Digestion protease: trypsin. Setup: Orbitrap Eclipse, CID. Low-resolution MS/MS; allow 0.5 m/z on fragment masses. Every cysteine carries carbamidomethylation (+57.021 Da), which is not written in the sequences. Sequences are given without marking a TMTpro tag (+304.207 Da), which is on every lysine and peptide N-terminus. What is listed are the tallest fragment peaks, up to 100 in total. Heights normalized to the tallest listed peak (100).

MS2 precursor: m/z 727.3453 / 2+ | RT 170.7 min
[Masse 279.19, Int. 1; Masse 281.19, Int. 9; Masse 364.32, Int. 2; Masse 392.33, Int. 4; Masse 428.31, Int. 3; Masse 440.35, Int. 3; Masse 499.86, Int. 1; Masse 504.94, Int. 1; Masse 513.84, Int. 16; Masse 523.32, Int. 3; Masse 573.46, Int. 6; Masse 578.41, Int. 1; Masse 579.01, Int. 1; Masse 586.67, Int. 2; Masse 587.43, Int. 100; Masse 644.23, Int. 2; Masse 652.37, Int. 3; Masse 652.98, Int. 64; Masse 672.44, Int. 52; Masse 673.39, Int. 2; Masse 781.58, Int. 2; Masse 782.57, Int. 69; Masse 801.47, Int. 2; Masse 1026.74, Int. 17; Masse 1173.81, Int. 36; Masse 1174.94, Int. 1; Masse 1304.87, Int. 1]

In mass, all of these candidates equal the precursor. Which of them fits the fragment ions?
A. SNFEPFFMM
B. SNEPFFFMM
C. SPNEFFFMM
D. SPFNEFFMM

Final answer: A, SNFEPFFMM.

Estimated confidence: 0.99
Fragment assignments:
| m/z | ion |
|---|---|
| 281.19 | y(2) |
| 428.31 | y(3) |
| 672.44 | y(5) |
| 801.47 | y(6) |
| 392.33 | b(1) |
| 782.57 | b(4) |
| 1026.74 | b(6) |
| 1173.81 | b(7) |
| 364.32 | a(1) |
| 673.39 | y(5) 13C |
| 1174.94 | b(7) 13C |